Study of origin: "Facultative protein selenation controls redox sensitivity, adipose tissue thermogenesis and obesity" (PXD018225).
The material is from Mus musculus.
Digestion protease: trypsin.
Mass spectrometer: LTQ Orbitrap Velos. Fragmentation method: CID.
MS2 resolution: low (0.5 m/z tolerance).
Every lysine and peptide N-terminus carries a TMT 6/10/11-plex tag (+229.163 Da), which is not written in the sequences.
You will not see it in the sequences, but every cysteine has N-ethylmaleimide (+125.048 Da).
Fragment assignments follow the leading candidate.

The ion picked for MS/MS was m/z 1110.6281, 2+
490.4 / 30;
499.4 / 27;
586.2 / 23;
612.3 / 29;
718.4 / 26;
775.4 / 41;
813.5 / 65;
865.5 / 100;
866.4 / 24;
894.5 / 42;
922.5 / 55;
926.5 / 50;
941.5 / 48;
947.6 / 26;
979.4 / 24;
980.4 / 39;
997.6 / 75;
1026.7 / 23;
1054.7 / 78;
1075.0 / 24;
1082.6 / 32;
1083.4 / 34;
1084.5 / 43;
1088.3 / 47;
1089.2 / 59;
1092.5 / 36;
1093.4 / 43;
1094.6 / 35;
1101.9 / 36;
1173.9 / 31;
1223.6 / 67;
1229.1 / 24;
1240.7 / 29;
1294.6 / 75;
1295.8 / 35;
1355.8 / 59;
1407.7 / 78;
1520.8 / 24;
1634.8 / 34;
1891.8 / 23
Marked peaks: {"865.5": "y7", "980.4": "y8", "1223.6": "y11", "612.3": "y11++", "1294.6": "y12", "1407.7": "y13", "1520.8": "y14", "1634.8": "y15", "1891.8": "y17", "586.2": "b3", "813.5": "b5", "926.5": "b6", "997.6": "b7", "1084.5": "b8", "1240.7": "b10", "1355.8": "b11", "979.4": "b7-H2O", "1101.9": "precursor-H2O++", "866.4": "y7 iso1", "1295.8": "y12 iso1"}
Potential peptides:
1. VQENLLASGVDLVTYITR | 99%
Modified residues: only the fixed ones
Formula: C96[13C]4H167N24[15N]O31
Intensity explained: 55%
Bond coverage: 9 of 17
Neutral mass: 2219.242 Da
Order not shown by the fragments: Q2-E3, G9-V10, L12-R18